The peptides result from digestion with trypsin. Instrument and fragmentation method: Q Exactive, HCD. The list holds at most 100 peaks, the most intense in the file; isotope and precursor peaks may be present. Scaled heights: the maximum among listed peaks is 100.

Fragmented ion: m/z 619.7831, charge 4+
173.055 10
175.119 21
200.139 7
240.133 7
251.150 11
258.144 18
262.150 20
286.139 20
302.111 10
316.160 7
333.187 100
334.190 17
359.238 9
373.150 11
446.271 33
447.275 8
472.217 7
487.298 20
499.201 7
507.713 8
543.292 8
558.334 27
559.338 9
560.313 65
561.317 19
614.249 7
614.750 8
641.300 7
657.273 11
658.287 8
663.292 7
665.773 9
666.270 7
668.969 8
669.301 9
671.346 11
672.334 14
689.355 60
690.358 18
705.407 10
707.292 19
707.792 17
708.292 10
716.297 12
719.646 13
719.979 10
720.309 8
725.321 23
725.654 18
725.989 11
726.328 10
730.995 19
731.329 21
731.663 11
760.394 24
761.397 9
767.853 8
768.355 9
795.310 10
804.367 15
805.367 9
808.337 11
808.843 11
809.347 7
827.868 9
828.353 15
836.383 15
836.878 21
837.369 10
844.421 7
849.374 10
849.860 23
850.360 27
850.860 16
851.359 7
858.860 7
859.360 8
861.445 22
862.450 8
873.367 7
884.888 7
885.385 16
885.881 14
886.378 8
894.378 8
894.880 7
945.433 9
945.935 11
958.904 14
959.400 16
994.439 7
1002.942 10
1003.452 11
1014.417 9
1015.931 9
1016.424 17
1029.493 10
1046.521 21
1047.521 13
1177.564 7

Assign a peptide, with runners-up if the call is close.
{"DGLWDAFHGYHMGQTAENIASR": "99%"}

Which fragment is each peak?
175.119: y1, 262.150: y2, 333.187: y3, 446.271: y4, 560.313: y5, 689.355: y6, 760.394: y7, 861.445: y8, 1046.521: y10, 1177.564: y11, 767.853: y14 2+, 836.383: y15 2+, 945.433: y17 2+, 1002.942: y18 2+, 668.969: y18 3+, 730.995: y19 3+, 173.055: b2, 286.139: b3, 472.217: b4, 658.287: b6, 808.337: b14 2+, 858.860: b15 2+, 894.378: b16 2+, 958.904: b17 2+, 1015.931: b18 2+, 316.160: y3-NH3, 543.292: y5-NH3, 671.346: y6-H2O, 672.334: y6-NH3, 844.421: y8-NH3, 1029.493: y10-NH3, 827.868: y15-NH3 2+, 994.439: y18-NH3 2+, 849.860: b15-H2O 2+, 850.360: b15-NH3 2+, 885.385: b16-H2O 2+, 258.144: a3, 302.111: WD internal, 373.150: WDA internal, 334.190: y3 isotope, 447.275: y4 isotope, 561.317: y5 isotope, 669.301: y18 3+ isotope, 690.358: y6 isotope, 731.329: y19 3+ isotope, 731.663: y19 3+ 2nd isotope, 761.397: y7 isotope, 768.355: y14 2+ isotope, 808.843: b14 2+ isotope, 809.347: b14 2+ 2nd isotope, 836.878: y15 2+ isotope, 850.860: b15-NH3 2+ isotope, 851.359: b15-NH3 2+ 2nd isotope, 859.360: b15 2+ isotope, 862.450: y8 isotope, 885.881: b16-H2O 2+ isotope, 886.378: b16-H2O 2+ 2nd isotope, 894.880: b16 2+ isotope, 945.935: y17 2+ isotope, 959.400: b17 2+ isotope, 1003.452: y18 2+ isotope, 1047.521: y10 isotope
Probable second peptide in the scan: IHFDAGYVPAHQDMDAFAQALR/4 at m/z 619.05, with 251.150: b2, 359.238: y3, 487.298: y4, 558.334: y5, 641.300: b6, 705.407: y6, 804.367: b7